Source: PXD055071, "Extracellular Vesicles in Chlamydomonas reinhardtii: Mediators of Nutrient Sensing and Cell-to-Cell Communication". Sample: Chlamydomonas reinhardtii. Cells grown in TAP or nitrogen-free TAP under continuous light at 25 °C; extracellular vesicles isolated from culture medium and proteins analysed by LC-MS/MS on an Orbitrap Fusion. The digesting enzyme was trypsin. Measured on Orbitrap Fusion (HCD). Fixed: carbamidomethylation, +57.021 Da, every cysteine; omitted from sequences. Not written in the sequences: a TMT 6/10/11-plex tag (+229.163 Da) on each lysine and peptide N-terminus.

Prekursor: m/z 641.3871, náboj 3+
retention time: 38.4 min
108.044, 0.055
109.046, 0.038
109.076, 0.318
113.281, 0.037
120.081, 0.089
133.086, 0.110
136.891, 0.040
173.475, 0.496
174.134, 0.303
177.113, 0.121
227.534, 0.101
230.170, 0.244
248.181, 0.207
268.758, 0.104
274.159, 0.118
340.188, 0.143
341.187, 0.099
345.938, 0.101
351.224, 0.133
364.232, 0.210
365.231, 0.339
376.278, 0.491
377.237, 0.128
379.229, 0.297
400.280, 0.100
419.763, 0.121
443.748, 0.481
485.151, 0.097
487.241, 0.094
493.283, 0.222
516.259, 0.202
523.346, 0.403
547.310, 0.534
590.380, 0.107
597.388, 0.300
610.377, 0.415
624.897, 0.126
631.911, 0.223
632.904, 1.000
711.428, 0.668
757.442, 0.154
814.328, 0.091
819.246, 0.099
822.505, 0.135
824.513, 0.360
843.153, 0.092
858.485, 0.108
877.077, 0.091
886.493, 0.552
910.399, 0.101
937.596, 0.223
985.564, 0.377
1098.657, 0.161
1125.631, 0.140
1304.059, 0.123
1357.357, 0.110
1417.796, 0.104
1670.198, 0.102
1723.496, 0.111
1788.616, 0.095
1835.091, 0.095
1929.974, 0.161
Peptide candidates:
* AVM(ox)PLEVLLTSFK, probability 99%
Modifications: oxidation on M3
Elemental formula: C84[13C]8H154N16[15N]2O23S
Bond coverage: 10 of 12
Neutral mass: 1921.139 Da
Fragment matches:
108.044, 0.055 (unassigned)
109.046, 0.038 (unassigned)
109.076, 0.318 (unassigned)
113.281, 0.037 (unassigned)
120.081, 0.089 (imm. F)
133.086, 0.110 (unassigned)
136.891, 0.040 (unassigned)
173.475, 0.496 (unassigned)
174.134, 0.303 (unassigned)
177.113, 0.121 (unassigned)
227.534, 0.101 (unassigned)
230.170, 0.244 (tag ion)
248.181, 0.207 (unassigned)
268.758, 0.104 (unassigned)
274.159, 0.118 (unassigned)
340.188, 0.143 (internal-PLE)
341.187, 0.099 (unassigned)
345.938, 0.101 (unassigned)
351.224, 0.133 (unassigned)
364.232, 0.210 (unassigned)
365.231, 0.339 (unassigned)
376.278, 0.491 (y(1))
377.237, 0.128 (unassigned)
379.229, 0.297 (unassigned)
400.280, 0.100 (b(2))
419.763, 0.121 (unassigned)
443.748, 0.481 (unassigned)
485.151, 0.097 (unassigned)
487.241, 0.094 (unassigned)
493.283, 0.222 (unassigned)
516.259, 0.202 (unassigned)
523.346, 0.403 (y(2))
547.310, 0.534 (b(3))
590.380, 0.107 (unassigned)
597.388, 0.300 (unassigned)
610.377, 0.415 (y(3))
624.897, 0.126 (unassigned)
631.911, 0.223 (unassigned)
632.904, 1.000 (unassigned)
711.428, 0.668 (y(4))
757.442, 0.154 (b(5))
814.328, 0.091 (unassigned)
819.246, 0.099 (unassigned)
822.505, 0.135 (unassigned)
824.513, 0.360 (y(5))
843.153, 0.092 (unassigned)
858.485, 0.108 (unassigned)
877.077, 0.091 (unassigned)
886.493, 0.552 (b(6))
910.399, 0.101 (unassigned)
937.596, 0.223 (y(6))
985.564, 0.377 (b(7))
1098.657, 0.161 (b(8))
1125.631, 0.140 (unassigned)
1304.059, 0.123 (unassigned)
1357.357, 0.110 (unassigned)
1417.796, 0.104 (unassigned)
1670.198, 0.102 (unassigned)
1723.496, 0.111 (unassigned)
1788.616, 0.095 (unassigned)
1835.091, 0.095 (unassigned)
1929.974, 0.161 (unassigned)